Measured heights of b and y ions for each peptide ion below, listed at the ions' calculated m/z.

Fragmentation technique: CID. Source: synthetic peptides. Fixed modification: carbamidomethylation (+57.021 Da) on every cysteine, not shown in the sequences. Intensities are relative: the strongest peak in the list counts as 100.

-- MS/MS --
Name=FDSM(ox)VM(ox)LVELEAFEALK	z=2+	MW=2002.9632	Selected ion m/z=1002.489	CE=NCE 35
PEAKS
[331.234, 5%] y3
[350.135, 2%] b3
[460.277, 9%] y4
[497.170, 5%] b4
[525.279, 2%] y9++
[596.238, 10%] b5
[607.345, 13%] y5
[631.356, 1%] y11++
[678.382, 28%] y6
[743.274, 9%] b6
[754.407, 1%] y13++
[807.425, 35%] y7
[827.925, 2%] y14++
[856.358, 16%] b7
[920.509, 33%] y8
[955.426, 30%] b8
[1049.551, 100%] y9
[1084.469, 10%] b9
[1148.620, 52%] y10
[1197.553, 10%] b10
[1261.704, 34%] y11
[1326.596, 8%] b11
[1397.633, 5%] b12
[1408.739, 40%] y12
[1507.808, 13%] y13
[1544.701, 4%] b13
[1654.843, 1%] y14
[1673.744, 3%] b14
[1741.875, 1%] y15
[1744.781, 2%] b15
[1857.865, 2%] b16

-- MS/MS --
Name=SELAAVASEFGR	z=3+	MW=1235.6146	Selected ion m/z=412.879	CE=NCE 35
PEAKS
[116.574, 1%] y2++
[175.119, 9%] y1
[190.108, 2%] y3++
[217.082, 100%] b2
[232.140, 3%] y2
[298.145, 7%] y5++
[330.166, 20%] b3
[333.664, 7%] y6++
[379.209, 17%] y3
[383.198, 7%] y7++
[401.203, 86%] b4
[418.717, 3%] y8++
[454.235, 11%] y9++
[472.240, 12%] b5
[508.251, 3%] y4
[510.777, 69%] y10++
[571.309, 10%] b6
[575.299, 2%] y11++
[595.283, 6%] y5
[642.346, 2%] b7
[666.321, 4%] y6
[729.378, 4%] b8
[765.389, 1%] y7
[836.426, 1%] y8
[858.420, 1%] b9

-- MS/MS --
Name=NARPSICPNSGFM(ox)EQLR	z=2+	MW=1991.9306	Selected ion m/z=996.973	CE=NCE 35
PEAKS
[288.203, 6%] y2
[342.188, 68%] b3
[416.262, 92%] y3
[492.234, 9%] y8++
[526.273, 20%] b5
[545.304, 25%] y4
[549.256, 5%] y9++
[549.261, 5%] b10++
[639.357, 34%] b6
[651.306, 10%] b12++
[692.340, 12%] y5
[724.824, 5%] b13++
[734.340, 13%] y12++
[777.856, 4%] y13++
[789.345, 16%] b14++
[799.388, 100%] b7
[826.382, 65%] y14++
[839.408, 21%] y6
[853.375, 10%] b15++
[896.429, 32%] y7
[896.441, 32%] b8
[904.433, 68%] y15++
[939.951, 34%] y16++
[983.461, 39%] y8
[1010.484, 31%] b9
[1097.504, 35%] y9
[1097.516, 35%] b10
[1154.537, 11%] b11
[1194.557, 63%] y10
[1301.606, 26%] b12
[1354.588, 36%] y11
[1448.641, 5%] b13
[1467.672, 26%] y12
[1554.704, 7%] y13
[1577.683, 34%] b14
[1651.757, 62%] y14
[1818.826, 36%] b16

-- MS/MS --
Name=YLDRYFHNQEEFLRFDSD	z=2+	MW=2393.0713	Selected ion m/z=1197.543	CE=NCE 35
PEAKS
[392.182, 1%] b3
[483.172, 1%] y4
[548.283, 1%] b4
[579.259, 1%] y9++
[639.273, 1%] y5
[643.288, 1%] y10++
[700.310, 1%] y11++
[711.346, 1%] b5
[748.334, 2%] b11++
[752.357, 1%] y6
[842.374, 1%] y13++
[858.414, 2%] b6
[878.410, 1%] b13++
[899.426, 5%] y7
[923.905, 1%] y14++
[956.460, 7%] b14++
[995.473, 4%] b7
[1001.956, 34%] y15++
[1028.468, 4%] y8
[1029.995, 4%] b15++
[1059.469, 2%] y16++
[1087.508, 100%] b16++
[1109.516, 4%] b8
[1116.011, 2%] y17++
[1131.024, 13%] b17++
[1157.511, 2%] y9
[1237.575, 1%] b9
[1285.570, 1%] y10
[1366.617, 5%] b10
[1399.612, 2%] y11
[1495.660, 4%] b11
[1536.671, 2%] y12
[1642.729, 1%] b12
[1683.740, 1%] y13
[1755.812, 1%] b13
[1846.803, 2%] y14
[1911.914, 1%] b14

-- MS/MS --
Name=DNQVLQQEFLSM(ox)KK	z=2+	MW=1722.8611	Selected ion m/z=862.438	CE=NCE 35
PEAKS
[275.208, 3%] y2
[358.136, 33%] b3
[422.243, 10%] y3
[457.204, 35%] b4
[509.275, 35%] y4
[570.288, 20%] b5
[577.797, 1%] y9++
[622.359, 18%] y5
[634.339, 10%] y10++
[683.874, 16%] y11++
[698.347, 9%] b6
[747.903, 11%] y12++
[769.428, 32%] y6
[789.385, 3%] b13++
[804.924, 100%] y13++
[826.405, 9%] b7
[898.470, 23%] y7
[955.448, 12%] b8
[1026.529, 36%] y8
[1102.516, 10%] b9
[1154.587, 49%] y9
[1215.600, 14%] b10
[1267.672, 69%] y10
[1302.632, 9%] b11
[1366.740, 14%] y11
[1449.668, 2%] b12
[1494.798, 1%] y12
[1577.763, 1%] b13

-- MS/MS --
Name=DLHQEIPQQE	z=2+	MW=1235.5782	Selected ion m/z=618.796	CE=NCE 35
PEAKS
[229.118, 1%] b2
[276.119, 3%] y2
[366.177, 1%] b3
[368.685, 1%] b6++
[404.178, 1%] y3
[417.211, 1%] b7++
[481.241, 1%] b8++
[494.236, 1%] b4
[501.230, 89%] y4
[504.741, 1%] y8++
[545.270, 21%] b9++
[561.283, 1%] y9++
[614.314, 1%] y5
[623.278, 1%] b5
[736.362, 100%] b6
[743.357, 1%] y6
[833.415, 1%] b7
[871.416, 1%] y7
[961.474, 6%] b8
[1008.474, 1%] y8
[1089.532, 2%] b9

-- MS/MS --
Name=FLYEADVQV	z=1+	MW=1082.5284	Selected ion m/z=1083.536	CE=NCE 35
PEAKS
[345.213, 1%] y3
[424.223, 2%] b3
[531.277, 2%] y5
[553.266, 3%] b4
[624.303, 7%] b5
[660.320, 2%] y6
[739.330, 25%] b6
[823.383, 5%] y7
[838.398, 100%] b7
[936.467, 1%] y8
[966.457, 62%] b8

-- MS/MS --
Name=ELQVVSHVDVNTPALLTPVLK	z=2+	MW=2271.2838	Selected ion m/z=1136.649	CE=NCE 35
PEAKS
[359.265, 3%] y3
[371.193, 4%] b3
[456.318, 41%] y4
[470.261, 9%] b4
[553.796, 3%] b10++
[557.366, 23%] y5
[569.329, 7%] b5
[633.395, 10%] y12++
[656.361, 11%] b6
[661.341, 4%] b12++
[670.450, 16%] y6
[740.443, 9%] y14++
[745.386, 6%] b14++
[783.534, 16%] y7
[793.420, 30%] b7
[808.972, 15%] y15++
[852.488, 18%] y16++
[854.571, 7%] y8
[858.470, 10%] b16++
[892.489, 60%] b8
[902.022, 5%] y17++
[908.994, 12%] b17++
[951.557, 78%] y18++
[951.624, 78%] y9
[957.520, 4%] b18++
[1007.516, 35%] b9
[1015.586, 18%] y19++
[1052.671, 23%] y10
[1063.596, 23%] b20++
[1072.128, 15%] y20++
[1106.584, 61%] b10
[1166.714, 38%] y11
[1220.627, 23%] b11
[1265.783, 40%] y12
[1321.675, 48%] b12
[1380.810, 100%] y13
[1418.727, 1%] b13
[1479.878, 63%] y14
[1489.765, 11%] b14
[1602.849, 25%] b15
[1616.937, 61%] y15
[1703.969, 52%] y16
[1715.933, 30%] b16
[1803.037, 12%] y17
[1816.980, 24%] b17
[1902.106, 3%] y18
[1914.033, 1%] b18

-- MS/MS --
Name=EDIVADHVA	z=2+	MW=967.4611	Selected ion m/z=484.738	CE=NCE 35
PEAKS
[189.123, 1%] y2
[245.077, 6%] b2
[256.627, 1%] y5++
[306.161, 2%] y6++
[326.182, 4%] y3
[358.161, 9%] b3
[362.703, 3%] y7++
[390.680, 1%] b7++
[420.217, 1%] y8++
[440.214, 16%] b8++
[441.209, 32%] y4
[457.229, 7%] b4
[512.246, 100%] y5
[528.266, 2%] b5
[611.315, 31%] y6
[643.293, 1%] b6
[724.399, 6%] y7
[780.352, 1%] b7
[839.426, 1%] y8
[879.421, 1%] b8

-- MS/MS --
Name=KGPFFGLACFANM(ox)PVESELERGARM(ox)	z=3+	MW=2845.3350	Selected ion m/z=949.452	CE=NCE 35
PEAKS
[303.661, 15%] y5++
[322.154, 2%] y2
[368.182, 2%] y6++
[374.213, 3%] b7++
[393.191, 6%] y3
[409.732, 1%] b8++
[424.724, 8%] y7++
[430.245, 10%] b4
[450.213, 10%] y4
[489.245, 1%] y8++
[532.761, 31%] y9++
[563.281, 5%] b10++
[577.313, 26%] b5
[597.283, 7%] y10++
[606.314, 6%] y5
[634.335, 8%] b6
[695.343, 27%] y12++
[729.339, 19%] b13++
[735.357, 6%] y6
[747.419, 23%] b7
[768.861, 15%] y13++
[818.456, 57%] b8
[825.882, 23%] y14++
[827.399, 8%] b15++
[848.441, 3%] y7
[861.401, 47%] y15++
[891.921, 5%] b16++
[935.437, 25%] b17++
[977.483, 5%] y8
[978.487, 10%] b9
[1014.950, 69%] y17++
[1050.469, 64%] y18++
[1056.500, 1%] b19++
[1064.515, 4%] y9
[1107.011, 23%] y19++
[1121.021, 6%] b20++
[1125.555, 11%] b10
[1135.522, 100%] y20++
[1193.558, 4%] y10
[1196.592, 11%] b11
[1199.072, 12%] b21++
[1209.056, 18%] y21++
[1227.583, 4%] b22++
[1282.590, 12%] y22++
[1292.626, 10%] y11
[1310.635, 33%] b12
[1331.117, 74%] y23++
[1341.152, 4%] b24++
[1359.627, 39%] y24++
[1389.679, 2%] y12
[1457.670, 7%] b13
[1536.714, 1%] y13
[1554.723, 1%] b14
[1650.757, 1%] y14
[1653.792, 3%] b15
[1782.834, 4%] b16

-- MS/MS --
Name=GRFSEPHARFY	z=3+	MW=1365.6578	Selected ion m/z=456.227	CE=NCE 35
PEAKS
[181.103, 1%] b3++
[182.081, 1%] y1
[214.130, 1%] b2
[224.619, 1%] b4++
[243.129, 1%] y3++
[289.140, 1%] b5++
[329.150, 1%] y2
[337.666, 1%] b6++
[347.177, 14%] y5++
[361.198, 1%] b3
[395.703, 100%] y6++
[406.196, 4%] b7++
[441.714, 1%] b8++
[448.230, 2%] b4
[460.225, 1%] y7++
[485.251, 2%] y3
[503.741, 1%] y8++
[519.765, 1%] b9++
[556.288, 18%] y4
[577.273, 53%] b5
[577.275, 53%] y9++
[593.299, 1%] b10++
[655.325, 1%] y10++
[674.326, 2%] b6
[693.347, 5%] y5
[790.399, 1%] y6
[811.385, 1%] b7
[882.422, 1%] b8
[919.442, 1%] y7
[1006.474, 1%] y8
[1153.542, 1%] y9

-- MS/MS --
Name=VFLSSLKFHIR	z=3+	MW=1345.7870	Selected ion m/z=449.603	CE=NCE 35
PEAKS
[175.119, 2%] y1
[213.135, 2%] y3++
[247.144, 18%] b2
[286.669, 1%] y4++
[288.203, 2%] y2
[350.716, 1%] y5++
[360.228, 4%] b3
[388.239, 1%] b7++
[407.258, 2%] y6++
[425.262, 2%] y3
[494.290, 22%] y8++
[530.303, 1%] b9++
[534.292, 1%] b5
[550.832, 100%] y9++
[572.330, 6%] y4
[586.845, 1%] b10++
[624.367, 46%] y10++
[647.376, 1%] b6
[700.425, 1%] y5
[775.471, 1%] b7
[813.509, 1%] y6
[900.541, 1%] y7
[922.540, 1%] b8

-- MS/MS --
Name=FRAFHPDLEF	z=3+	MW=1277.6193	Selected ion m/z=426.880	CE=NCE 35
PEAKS
[166.086, 25%] y1
[188.111, 1%] b3++
[295.129, 2%] y2
[304.177, 1%] b2
[330.174, 2%] b5++
[375.214, 1%] b3
[379.179, 5%] y6++
[408.213, 2%] y3
[436.214, 1%] b7++
[452.714, 1%] y7++
[488.232, 1%] y8++
[492.756, 7%] b8++
[522.282, 1%] b4
[523.240, 2%] y4
[557.277, 100%] b9++
[566.283, 2%] y9++
[620.293, 1%] y5
[659.341, 1%] b5
[757.352, 1%] y6
[904.420, 1%] y7
[975.457, 1%] y8